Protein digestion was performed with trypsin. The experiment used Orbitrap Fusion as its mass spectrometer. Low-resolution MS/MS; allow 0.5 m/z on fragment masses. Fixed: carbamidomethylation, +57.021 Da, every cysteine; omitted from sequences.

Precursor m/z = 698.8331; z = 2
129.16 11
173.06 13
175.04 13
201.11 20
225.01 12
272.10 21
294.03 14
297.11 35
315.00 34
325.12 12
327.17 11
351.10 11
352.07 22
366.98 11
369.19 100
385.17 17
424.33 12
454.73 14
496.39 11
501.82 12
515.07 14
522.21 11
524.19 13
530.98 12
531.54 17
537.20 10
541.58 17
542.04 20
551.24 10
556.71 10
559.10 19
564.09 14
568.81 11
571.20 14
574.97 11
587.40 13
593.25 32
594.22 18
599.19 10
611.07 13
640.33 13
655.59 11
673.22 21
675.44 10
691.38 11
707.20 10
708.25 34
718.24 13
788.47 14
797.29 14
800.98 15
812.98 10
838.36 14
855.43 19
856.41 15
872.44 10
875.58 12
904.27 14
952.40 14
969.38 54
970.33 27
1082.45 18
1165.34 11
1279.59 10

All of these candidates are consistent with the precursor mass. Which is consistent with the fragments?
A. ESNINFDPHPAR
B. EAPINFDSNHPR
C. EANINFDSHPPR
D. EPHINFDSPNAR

Option C, EANINFDSHPPR. Matched b and y fragment ions: 1 for A, 5 for B, 14 for C and 2 for D.

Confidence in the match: high, 99%
Peaks accounted for: {"y(1) +R": 175.04, "y(2) +P": 272.10, "y(3) +P": 369.19, "y(5) +SH": 593.25, "y(6) +D": 708.25, "y(7) +F": 855.43, "y(8) +N": 969.38, "y(9) +I": 1082.45, "b(2) +EA": 201.11, "b(3) +N": 315.00, "y(3)-18": 351.10, "y(7)-17": 838.36, "y(8)-17": 952.40, "b(3)-18": 297.11, "b(5)-18": 524.19, "a(2)": 173.06, "b(5) or y(9)(2+)": 542.04, "y(8) M+1": 970.33}